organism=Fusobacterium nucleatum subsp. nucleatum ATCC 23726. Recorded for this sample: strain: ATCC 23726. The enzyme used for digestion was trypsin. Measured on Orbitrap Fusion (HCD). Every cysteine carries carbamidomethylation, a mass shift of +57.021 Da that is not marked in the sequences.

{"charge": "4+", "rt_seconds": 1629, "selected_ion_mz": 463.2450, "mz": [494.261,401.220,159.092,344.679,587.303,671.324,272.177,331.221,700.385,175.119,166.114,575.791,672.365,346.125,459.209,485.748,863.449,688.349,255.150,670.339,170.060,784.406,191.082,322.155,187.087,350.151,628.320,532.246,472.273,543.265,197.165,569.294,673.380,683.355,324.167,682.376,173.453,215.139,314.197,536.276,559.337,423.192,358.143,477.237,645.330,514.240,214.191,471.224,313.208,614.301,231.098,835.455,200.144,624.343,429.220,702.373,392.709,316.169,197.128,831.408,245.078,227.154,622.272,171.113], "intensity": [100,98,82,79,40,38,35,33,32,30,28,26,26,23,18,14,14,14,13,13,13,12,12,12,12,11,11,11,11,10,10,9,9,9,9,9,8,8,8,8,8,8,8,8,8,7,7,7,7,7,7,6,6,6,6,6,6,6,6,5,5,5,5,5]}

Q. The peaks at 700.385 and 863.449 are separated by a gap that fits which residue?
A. The spacing comes out at 163.064. That corresponds to tyrosine (Y), residue mass 163.063.

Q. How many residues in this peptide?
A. Number of residues: 15.

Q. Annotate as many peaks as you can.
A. 159.092 W immonium, 166.114 y2++, 171.113 internal IG, 175.119 y1, 197.128 internal IT-H2O, 214.191 a2, 215.139 internal IT, 231.098 internal TE, 245.078 internal ED, 313.208 y2-H2O, 314.197 y2-NH3, 316.169 y5++, 322.155 internal YW-CO, 331.221 y2, 344.679 y6++, 346.125 internal TED, 350.151 internal YW, 392.709 y7-NH3++, 401.220 y7++, 429.220 y3-NH3, 459.209 internal ITED, 472.273 b4, 485.748 y8-NH3++, 494.261 y8++, 543.265 y4-NH3, 569.294 b5-H2O, 575.791 y9++, 587.303 b5, 614.301 y5-NH3, 670.339 y6-H2O, 671.324 y6-NH3, 682.376 b6-H2O, 683.355 b6-NH3, 688.349 y6, 700.385 b6, 784.406 y7-NH3, 835.455 a7, 863.449 b7

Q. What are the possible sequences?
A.
1. KITEDLYWIGANDRR - almost certain, 99%

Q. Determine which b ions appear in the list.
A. b4, b5, b6 and b7.

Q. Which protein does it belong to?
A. Metallo-beta-lactamase domain protein (HMPREF0397_1186, D5RDA1), residues 6 to 20.